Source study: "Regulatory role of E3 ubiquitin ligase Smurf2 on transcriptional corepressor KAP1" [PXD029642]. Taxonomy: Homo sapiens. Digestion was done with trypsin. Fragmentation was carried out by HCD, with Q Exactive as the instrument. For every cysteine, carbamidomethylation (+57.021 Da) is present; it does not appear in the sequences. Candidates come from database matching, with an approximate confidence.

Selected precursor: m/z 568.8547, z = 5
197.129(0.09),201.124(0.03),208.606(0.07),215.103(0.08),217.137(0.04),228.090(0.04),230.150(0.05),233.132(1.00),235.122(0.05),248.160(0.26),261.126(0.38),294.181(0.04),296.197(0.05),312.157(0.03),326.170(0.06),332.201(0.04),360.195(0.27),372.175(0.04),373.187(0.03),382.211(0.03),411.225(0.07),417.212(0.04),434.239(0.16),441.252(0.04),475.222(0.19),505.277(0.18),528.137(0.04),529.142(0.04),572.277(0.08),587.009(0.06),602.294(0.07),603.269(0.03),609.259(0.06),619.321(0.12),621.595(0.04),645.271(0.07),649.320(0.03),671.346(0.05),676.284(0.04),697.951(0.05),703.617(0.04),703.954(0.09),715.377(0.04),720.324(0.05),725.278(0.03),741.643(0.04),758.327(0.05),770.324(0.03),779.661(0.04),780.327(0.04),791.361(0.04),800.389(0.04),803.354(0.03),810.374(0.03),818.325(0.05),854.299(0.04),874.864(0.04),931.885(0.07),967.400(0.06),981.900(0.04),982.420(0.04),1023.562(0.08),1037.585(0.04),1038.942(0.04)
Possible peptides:
#1 M[Oxidation]IVDPVEPHGEMKFQWDLNAWTK plus an iron(III) ion in place of three protons (+52.911 Da), site not determined (prob. 0.40)
Annotated peaks:
| m/z | ion |
|---|---|
| 197.129 | b2-CH4SO |
| 215.103 | int VD |
| 230.150 | y2-H2O |
| 233.132 | a2 |
| 248.160 | y2 |
| 261.126 | b2 |
| 296.197 | b3-CH4SO |
| 312.157 | int VDP |
| 332.201 | a3 |
| 360.195 | b3 |
| 411.225 | b4-CH4SO |
| 417.212 | y3-NH3 |
| 434.239 | y3 |
| 475.222 | b4 |
| 505.277 | y4 |
| 572.277 | b5 |
| 602.294 | y5-NH3 |
| 619.321 | y5 |
| 671.346 | b6 |
| 703.617 | b17+++ |
| 703.954 | b17+++ M+1 |
| 715.377 | y6-NH3 |